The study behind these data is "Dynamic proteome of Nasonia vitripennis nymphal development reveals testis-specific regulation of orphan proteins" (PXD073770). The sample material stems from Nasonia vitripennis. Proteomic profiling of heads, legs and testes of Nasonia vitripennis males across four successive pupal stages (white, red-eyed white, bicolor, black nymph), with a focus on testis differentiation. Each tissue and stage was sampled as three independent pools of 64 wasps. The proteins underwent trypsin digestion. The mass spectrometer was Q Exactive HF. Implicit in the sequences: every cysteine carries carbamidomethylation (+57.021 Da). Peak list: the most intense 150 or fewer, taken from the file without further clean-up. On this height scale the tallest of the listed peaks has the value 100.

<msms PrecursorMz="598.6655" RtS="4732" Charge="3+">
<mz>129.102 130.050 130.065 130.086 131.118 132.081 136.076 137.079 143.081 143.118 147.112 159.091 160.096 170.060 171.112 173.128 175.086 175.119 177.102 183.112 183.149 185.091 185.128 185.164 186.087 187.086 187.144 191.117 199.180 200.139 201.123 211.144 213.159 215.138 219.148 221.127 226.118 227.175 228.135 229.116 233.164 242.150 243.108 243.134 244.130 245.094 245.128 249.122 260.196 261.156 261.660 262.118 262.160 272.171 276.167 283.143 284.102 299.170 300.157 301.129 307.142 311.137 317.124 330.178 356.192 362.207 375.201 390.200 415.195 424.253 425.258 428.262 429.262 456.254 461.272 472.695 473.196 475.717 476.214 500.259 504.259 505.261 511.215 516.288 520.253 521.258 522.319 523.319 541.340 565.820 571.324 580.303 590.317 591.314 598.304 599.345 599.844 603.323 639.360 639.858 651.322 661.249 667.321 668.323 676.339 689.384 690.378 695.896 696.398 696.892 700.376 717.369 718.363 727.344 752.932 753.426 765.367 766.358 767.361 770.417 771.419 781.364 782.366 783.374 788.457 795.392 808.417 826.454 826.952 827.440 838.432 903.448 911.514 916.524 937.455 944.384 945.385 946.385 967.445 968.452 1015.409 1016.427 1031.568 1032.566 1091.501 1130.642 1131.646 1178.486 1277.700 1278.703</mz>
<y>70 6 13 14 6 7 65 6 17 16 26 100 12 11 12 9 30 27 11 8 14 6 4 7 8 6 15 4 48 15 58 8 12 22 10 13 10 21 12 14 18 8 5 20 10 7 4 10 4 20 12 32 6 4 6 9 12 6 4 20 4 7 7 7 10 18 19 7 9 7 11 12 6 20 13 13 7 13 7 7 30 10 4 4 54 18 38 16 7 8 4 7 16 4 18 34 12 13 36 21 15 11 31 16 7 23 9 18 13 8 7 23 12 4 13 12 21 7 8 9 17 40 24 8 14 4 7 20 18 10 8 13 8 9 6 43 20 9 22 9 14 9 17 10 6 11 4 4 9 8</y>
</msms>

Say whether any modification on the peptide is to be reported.
No.

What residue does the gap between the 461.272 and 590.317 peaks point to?
Gap: 129.045 | Match: glutamate (E) | Residue mass: 129.043

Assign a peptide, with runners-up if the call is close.
AAFNIFVDKVVEVTNK - 99%

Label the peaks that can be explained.
y1-18 (129.102), y11(2+) (639.360), y1 (147.112), y6 (689.384), y11(2+)+i (639.858), y2 (261.156), y14(2+) (826.454), y14(2+)+i (826.952), y12(2+) (695.896), y3 (362.207), y7-17 (771.419), y9 (1031.568), b2 (143.081), y5 (590.317), y7 (788.457), y1-17 (130.086), y4 (461.272), y13(2+) (752.932), y12(2+)+i (696.398), y13(2+)+i (753.426), y10 (1130.642), y2-17 (244.130), y9+i (1032.566), y11 (1277.700), y10(2+) (565.820), y11+i (1278.703), b5-17 (500.259), y2+i (262.160), y9(2+) (516.288), y10+i (1131.646)